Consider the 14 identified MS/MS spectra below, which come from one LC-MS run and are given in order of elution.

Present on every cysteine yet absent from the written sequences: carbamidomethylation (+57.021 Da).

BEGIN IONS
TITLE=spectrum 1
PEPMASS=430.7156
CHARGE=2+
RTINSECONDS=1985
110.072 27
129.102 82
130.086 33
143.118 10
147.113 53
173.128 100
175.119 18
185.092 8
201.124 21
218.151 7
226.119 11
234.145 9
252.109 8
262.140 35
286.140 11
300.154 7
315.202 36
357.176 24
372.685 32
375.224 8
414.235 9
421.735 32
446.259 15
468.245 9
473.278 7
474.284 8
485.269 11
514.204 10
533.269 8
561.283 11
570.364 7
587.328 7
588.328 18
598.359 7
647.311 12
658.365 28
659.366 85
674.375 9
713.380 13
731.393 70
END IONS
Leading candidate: HNFDISK, 95%
Labelled peaks:
110.072 → imm H
129.102 → y1-18
130.086 → y1-17
147.113 → y1
234.145 → y2
252.109 → b2
514.204 → b4
Likely co-fragmented peptide: KGLDAIDK (2+), giving y2 262.140, y3 375.224, b4 414.235, y4 446.259, b5 485.269, b6 598.359, y6 674.375, b7 713.380, y7 731.393

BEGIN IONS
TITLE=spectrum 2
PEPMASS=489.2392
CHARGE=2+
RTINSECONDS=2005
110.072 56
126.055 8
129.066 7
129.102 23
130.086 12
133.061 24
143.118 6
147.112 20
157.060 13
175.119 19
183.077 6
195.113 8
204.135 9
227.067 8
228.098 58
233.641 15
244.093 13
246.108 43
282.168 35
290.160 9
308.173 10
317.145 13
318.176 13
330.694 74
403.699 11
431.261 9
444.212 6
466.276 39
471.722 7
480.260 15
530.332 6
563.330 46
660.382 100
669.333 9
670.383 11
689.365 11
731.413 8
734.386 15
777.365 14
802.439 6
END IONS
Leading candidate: DQGM(ox)VINGK, 90%
Labelled peaks:
129.102 → y1-18
130.086 → y1-17
147.112 → y1
204.135 → y2
227.067 → b2-17
244.093 → b2
318.176 → y3
431.261 → y4
530.332 → y5
734.386 → y7
Likely co-fragmented peptide: SSAAPPPPPR (2+), giving y1 175.119, b3 246.108, b4 317.145, y4 466.276, y5 563.330, y6 660.382

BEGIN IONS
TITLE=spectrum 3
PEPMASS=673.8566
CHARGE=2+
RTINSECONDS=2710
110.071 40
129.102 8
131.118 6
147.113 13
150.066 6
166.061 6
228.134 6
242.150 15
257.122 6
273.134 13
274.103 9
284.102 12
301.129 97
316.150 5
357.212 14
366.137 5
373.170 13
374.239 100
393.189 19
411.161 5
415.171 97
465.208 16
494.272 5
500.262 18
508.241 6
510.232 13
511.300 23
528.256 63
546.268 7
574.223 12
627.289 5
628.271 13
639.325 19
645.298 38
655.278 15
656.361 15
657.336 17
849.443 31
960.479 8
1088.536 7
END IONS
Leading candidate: IQQQPTQFQTK, 90%
Labelled peaks:
129.102 → y1-18
147.113 → y1
242.150 → b2
849.443 → y7
960.479 → y8-17
1088.536 → y9-17

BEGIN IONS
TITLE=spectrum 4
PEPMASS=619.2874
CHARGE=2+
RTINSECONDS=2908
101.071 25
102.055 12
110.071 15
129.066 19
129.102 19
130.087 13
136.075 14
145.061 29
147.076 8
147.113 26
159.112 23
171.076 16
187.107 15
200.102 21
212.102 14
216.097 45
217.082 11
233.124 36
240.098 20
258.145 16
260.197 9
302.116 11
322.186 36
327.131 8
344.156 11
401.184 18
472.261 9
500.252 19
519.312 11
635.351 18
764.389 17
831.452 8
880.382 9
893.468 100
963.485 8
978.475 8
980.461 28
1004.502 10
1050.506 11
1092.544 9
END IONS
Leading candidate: EQSEEFNNIK, 99%
Labelled peaks:
101.071 → imm Q
102.055 → a1
129.102 → y1-18
130.087 → y1-17
147.113 → y1
240.098 → b2-18
260.197 → y2
327.131 → b3-18
635.351 → y5
764.389 → y6
980.461 → y8
Likely co-fragmented peptide: SGAQPNYSATLK (2+), giving b2 145.061, b3 216.097, b4 344.156, y5 519.312, y8 893.468

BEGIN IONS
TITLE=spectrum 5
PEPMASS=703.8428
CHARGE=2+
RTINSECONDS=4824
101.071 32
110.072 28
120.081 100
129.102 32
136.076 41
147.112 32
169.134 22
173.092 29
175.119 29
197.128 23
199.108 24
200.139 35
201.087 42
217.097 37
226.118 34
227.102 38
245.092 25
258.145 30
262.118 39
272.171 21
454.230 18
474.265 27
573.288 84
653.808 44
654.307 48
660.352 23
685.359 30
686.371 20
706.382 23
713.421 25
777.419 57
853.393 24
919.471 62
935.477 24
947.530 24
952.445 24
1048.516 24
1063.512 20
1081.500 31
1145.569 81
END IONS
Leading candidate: FNPETLNLSDEK, 90%
Labelled peaks:
120.081 → imm F
129.102 → y1-18
147.112 → y1
245.092 → b2-17
258.145 → y2-18
262.118 → b2
573.288 → y10^2
919.471 → y8
1048.516 → y9
1145.569 → y10

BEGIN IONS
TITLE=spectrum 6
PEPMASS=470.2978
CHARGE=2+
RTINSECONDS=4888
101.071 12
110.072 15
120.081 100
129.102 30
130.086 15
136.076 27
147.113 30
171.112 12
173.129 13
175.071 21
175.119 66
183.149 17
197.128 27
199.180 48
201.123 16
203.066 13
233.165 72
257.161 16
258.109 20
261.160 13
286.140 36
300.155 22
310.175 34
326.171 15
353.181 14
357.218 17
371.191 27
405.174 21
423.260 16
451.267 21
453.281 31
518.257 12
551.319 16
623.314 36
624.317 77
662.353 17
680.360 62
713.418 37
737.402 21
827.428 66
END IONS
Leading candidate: ILPLDLQK, 85%
Labelled peaks:
101.071 → imm Q
129.102 → y1-18
130.086 → y1-17
147.113 → y1
199.180 → a2
257.161 → y2-18
357.218 → y6^2
713.418 → y6

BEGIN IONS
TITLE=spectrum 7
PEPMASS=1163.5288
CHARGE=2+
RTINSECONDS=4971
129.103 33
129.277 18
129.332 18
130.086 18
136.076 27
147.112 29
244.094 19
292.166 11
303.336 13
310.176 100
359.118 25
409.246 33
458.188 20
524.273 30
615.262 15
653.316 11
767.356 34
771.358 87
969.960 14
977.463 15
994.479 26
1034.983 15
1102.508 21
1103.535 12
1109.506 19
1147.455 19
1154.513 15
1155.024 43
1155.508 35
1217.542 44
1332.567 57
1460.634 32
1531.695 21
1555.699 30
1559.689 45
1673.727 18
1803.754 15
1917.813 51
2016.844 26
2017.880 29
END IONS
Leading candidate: (ac)-SEENLRPAYDDQVNEDVYK, 99%
Labelled peaks:
129.103 → y1-18
130.086 → y1-17
136.076 → imm Y
147.112 → y1
244.094 → int EN
292.166 → y2-18
310.176 → y2
359.118 → int DDQ
409.246 → y3
458.188 → int DDQV
524.273 → y4
615.262 → b5
653.316 → y5
767.356 → y6
771.358 → b6
969.960 → y16^2
977.463 → y8-17
994.479 → y8
1102.508 → b9
1109.506 → y9
1154.513 → p-18^2
1155.024 → p-17^2
1217.542 → b10
1332.567 → b11
1460.634 → b12
1531.695 → a13
1555.699 → y13
1559.689 → b13
1673.727 → b14
1917.813 → b16
2016.844 → b17

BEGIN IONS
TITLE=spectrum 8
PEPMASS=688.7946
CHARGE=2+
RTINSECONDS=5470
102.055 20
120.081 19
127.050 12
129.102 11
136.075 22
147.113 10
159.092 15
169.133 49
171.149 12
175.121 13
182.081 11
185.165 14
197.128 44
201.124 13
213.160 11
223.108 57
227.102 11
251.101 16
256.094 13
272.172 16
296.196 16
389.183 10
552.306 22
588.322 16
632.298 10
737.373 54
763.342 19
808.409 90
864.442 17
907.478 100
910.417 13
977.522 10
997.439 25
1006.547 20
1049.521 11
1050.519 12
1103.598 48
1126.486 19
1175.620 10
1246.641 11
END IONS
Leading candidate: SYESFMDDLNR, 99%
Labelled peaks:
102.055 → imm E
120.081 → imm F
136.075 → imm Y
175.121 → y1
223.108 → a2
251.101 → b2
632.298 → y5
763.342 → y6
910.417 → y7
997.439 → y8
1126.486 → y9

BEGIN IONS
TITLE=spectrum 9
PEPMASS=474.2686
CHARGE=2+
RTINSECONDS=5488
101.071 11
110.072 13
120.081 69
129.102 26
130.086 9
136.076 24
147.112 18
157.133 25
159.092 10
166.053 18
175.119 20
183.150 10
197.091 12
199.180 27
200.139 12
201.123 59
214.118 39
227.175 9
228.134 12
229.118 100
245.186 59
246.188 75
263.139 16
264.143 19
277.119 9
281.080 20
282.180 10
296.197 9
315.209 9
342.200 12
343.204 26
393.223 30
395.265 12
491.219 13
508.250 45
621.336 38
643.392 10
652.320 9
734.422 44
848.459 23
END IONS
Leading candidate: VNLIDFAR, 99%
Labelled peaks:
120.081 → imm F
175.119 → y1
197.091 → b2-17
214.118 → b2
342.200 → int LID
393.223 → y3
491.219 → y4-17
508.250 → y4
621.336 → y5
734.422 → y6
848.459 → y7

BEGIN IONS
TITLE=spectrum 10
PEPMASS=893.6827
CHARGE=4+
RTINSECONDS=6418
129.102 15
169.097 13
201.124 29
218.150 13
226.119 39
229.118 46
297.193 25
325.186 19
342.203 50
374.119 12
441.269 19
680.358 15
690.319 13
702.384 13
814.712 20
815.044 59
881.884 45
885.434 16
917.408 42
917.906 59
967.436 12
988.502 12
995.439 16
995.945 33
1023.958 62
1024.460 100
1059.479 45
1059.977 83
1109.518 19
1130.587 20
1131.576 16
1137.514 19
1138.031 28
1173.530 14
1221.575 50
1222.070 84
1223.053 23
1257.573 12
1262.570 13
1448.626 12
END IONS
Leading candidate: DLLVNFSAGAAAPAGVAGGVAGGEAGEAEAEKEEEEAK, 90%
Labelled peaks:
129.102 → y1-18
169.097 → int AP
201.124 → a2
218.150 → y2
226.119 → int PAG
229.118 → b2
325.186 → int PAGV
342.203 → b3
441.269 → b4
702.384 → b6
814.712 → y26^3
881.884 → y17^2
917.408 → y18^2
917.906 → y18^2+i
988.502 → b10
995.439 → y20^2
995.945 → y20^2+i
1023.958 → y21^2
1024.460 → y21^2+i
1059.479 → y22^2
1059.977 → y22^2+i
1130.587 → b12
1137.514 → y24^2
1173.530 → y10-18
1221.575 → y26^2
1222.070 → y26^2+i
1262.570 → y11
1448.626 → y13

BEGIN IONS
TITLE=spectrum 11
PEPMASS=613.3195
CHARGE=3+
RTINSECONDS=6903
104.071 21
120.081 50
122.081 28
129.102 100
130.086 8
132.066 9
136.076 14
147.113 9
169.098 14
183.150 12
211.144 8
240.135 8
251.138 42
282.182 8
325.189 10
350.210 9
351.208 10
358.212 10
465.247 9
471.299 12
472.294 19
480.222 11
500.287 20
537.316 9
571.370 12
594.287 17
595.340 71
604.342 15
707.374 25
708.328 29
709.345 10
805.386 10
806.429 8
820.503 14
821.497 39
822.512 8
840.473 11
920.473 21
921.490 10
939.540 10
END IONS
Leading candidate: IDHNLDPLNVLENGFK, 99%
Labelled peaks:
120.081 → imm F
129.102 → y1-18
130.086 → y1-17
147.113 → y1
325.189 → int PLN
351.208 → y3
465.247 → y4
480.222 → b4
594.287 → y5
707.374 → y6
708.328 → b6
805.386 → b7
806.429 → y7
920.473 → y8

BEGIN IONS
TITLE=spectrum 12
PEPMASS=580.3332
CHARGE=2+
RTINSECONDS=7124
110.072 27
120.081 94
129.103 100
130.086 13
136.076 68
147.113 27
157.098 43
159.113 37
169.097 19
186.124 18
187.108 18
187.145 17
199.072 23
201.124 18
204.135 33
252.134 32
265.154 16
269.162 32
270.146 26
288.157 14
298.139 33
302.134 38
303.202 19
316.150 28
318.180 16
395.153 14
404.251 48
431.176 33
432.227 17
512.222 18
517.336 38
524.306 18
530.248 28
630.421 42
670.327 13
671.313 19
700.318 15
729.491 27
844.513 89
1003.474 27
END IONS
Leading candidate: (ac)-SSVDVLLTVGK, 99%
Labelled peaks:
129.103 → y1-18
130.086 → y1-17
147.113 → y1
157.098 → int VG
186.124 → y2-18
187.108 → y2-17
199.072 → b2-18
201.124 → int TV
204.135 → y2
288.157 → a3
298.139 → b3-18
302.134 → int SVD
303.202 → y3
316.150 → b3
404.251 → y4
431.176 → b4
517.336 → y5
530.248 → b5
630.421 → y6
729.491 → y7
844.513 → y8

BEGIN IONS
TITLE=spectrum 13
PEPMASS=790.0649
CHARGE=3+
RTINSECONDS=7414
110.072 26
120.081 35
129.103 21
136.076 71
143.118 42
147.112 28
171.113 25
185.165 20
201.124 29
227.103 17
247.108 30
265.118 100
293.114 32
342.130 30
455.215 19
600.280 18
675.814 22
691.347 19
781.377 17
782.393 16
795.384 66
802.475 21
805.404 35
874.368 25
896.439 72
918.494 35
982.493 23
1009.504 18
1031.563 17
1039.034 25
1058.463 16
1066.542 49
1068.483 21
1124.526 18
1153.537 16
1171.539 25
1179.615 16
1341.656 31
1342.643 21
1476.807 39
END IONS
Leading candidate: EYLSDFHPSILGLTGTFDEVK, 90%
Labelled peaks:
110.072 → imm H
120.081 → imm F
129.103 → y1-18
136.076 → imm Y
143.118 → int LG-28
147.112 → y1
171.113 → int LG
201.124 → int LS
265.118 → a2
293.114 → b2
795.384 → y7
874.368 → b7-18
896.439 → y8
1009.504 → y9
1058.463 → b9-18
1066.542 → y10
1171.539 → b10-18
1179.615 → y11
1341.656 → b12-18
1476.807 → y14

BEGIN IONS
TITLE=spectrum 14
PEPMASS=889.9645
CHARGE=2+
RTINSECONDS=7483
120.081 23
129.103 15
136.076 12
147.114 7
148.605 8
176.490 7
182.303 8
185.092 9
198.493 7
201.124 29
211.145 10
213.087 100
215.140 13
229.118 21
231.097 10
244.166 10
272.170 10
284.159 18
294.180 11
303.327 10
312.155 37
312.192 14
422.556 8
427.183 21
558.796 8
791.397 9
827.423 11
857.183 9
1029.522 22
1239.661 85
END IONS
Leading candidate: DIPDVPITTGAYLEFK, 90%
Labelled peaks:
120.081 → imm F
129.103 → y1-18
136.076 → imm Y
147.114 → y1
201.124 → a2
229.118 → b2
294.180 → y2
312.155 → int PDV
312.192 → int PIT
827.423 → y7
1029.522 → y9
1239.661 → y11

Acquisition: Enzyme: trypsin. Dissociation method: HCD.